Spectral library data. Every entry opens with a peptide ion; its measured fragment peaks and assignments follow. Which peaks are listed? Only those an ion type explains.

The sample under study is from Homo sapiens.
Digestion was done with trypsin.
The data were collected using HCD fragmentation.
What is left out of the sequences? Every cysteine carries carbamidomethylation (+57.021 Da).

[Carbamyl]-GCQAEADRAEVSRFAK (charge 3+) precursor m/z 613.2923
picco 129.103 int. 67 = y1-H2O
picco 130.087 int. 27 = y1-NH3
picco 133.043 int. 113 = immonium C(cam)
picco 201.123 int. 78 = y2-NH3
picco 261.064 int. 154 = b2
picco 289.097 int. 71 = int. CQ
picco 389.124 int. 67 = b3
picco 460.161 int. 51 = b4
picco 532.307 int. 105 = y9++
picco 579.951 int. 68 = y15+++
picco 589.820 int. 66 = y10++
picco 625.336 int. 290 = y11++
picco 680.851 int. 86 = y12-H2O++
picco 689.857 int. 493 = y12++
picco 707.418 int. 80 = y6
picco 716.856 int. 109 = y13-NH3++
picco 725.375 int. 1000 = y13++
picco 780.401 int. 116 = y14-H2O++
picco 780.895 int. 409 = y14-NH3++
picco 789.408 int. 476 = y14++
picco 869.420 int. 59 = y15++
picco 907.500 int. 49 = y8
ID confidence: confident

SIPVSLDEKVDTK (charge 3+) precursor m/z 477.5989
picco 129.103 int. 222 = y1-H2O
picco 130.087 int. 44 = y1-NH3
picco 147.114 int. 80 = y1
picco 169.134 int. 410 = int. PV-CO
picco 173.129 int. 1000 = a2
picco 187.109 int. 20 = int. VS
picco 197.130 int. 166 = int. PV
picco 201.125 int. 129 = b2
picco 230.151 int. 96 = y2-H2O
picco 245.078 int. 21 = int. DE
picco 248.162 int. 384 = y2
picco 266.151 int. 27 = int. PVS-H2O
picco 284.162 int. 74 = int. PVS
picco 316.151 int. 29 = int. SLD
picco 351.198 int. 73 = y6-H2O++
picco 360.202 int. 20 = y6++
picco 363.190 int. 39 = y3
picco 379.237 int. 17 = b4-H2O
picco 410.894 int. 26 = y11+++
picco 445.196 int. 26 = int. SLDE
picco 462.260 int. 54 = y4
picco 472.243 int. 56 = int. DEKV
picco 512.276 int. 79 = int. PVSLD
picco 517.776 int. 64 = y9++
picco 567.310 int. 33 = y10++
picco 590.355 int. 40 = y5
picco 606.831 int. 19 = y11-H2O++
picco 615.835 int. 83 = y11++
picco 701.388 int. 23 = y6-H2O
picco 719.395 int. 40 = y6
picco 834.423 int. 69 = y7
picco 1016.531 int. 19 = y9-H2O
picco 1034.541 int. 145 = y9
ID confidence: confident